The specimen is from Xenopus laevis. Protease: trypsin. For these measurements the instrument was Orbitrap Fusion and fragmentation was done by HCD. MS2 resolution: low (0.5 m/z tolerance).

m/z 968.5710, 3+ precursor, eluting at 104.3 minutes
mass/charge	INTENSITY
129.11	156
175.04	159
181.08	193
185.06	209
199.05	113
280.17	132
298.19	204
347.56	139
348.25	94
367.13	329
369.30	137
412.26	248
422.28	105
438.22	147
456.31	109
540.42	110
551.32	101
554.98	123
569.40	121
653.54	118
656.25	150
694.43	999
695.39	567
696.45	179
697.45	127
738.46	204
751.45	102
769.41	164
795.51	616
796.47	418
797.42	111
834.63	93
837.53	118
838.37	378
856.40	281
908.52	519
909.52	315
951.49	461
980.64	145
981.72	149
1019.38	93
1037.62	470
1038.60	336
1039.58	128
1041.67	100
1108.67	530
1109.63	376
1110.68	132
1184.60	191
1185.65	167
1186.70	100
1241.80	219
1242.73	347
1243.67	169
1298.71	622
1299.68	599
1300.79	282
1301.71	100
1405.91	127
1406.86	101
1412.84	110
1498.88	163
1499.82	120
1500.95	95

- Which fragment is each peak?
  y1 (175.04) | b2 (185.06) | b3-H2O (280.17) | b3 (298.19) | b4 (369.30) | b5-H2O (438.22) | b5 (456.31) | b6-H2O (551.32) | b11 2+ (554.98) | b6 (569.40) | y6 (694.43) | y6 isotope (695.39) | y7 (795.51) | y8 (908.52) | y8 isotope (909.52) | b10 (980.64) | y9 (1037.62) | y9 isotope (1038.60) | b11 (1108.67) | b11 isotope (1109.63) | y10 (1184.60) | y10 isotope (1185.65) | y11 (1241.80) | y12 (1298.71) | y12 isotope (1299.68) | b14 (1405.91) | b14 isotope (1406.86) | y14 (1498.88) | y14 isotope (1499.82)

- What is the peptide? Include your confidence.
  IALASLKPSVQPTVSLGGFEITPPVILR (very strong)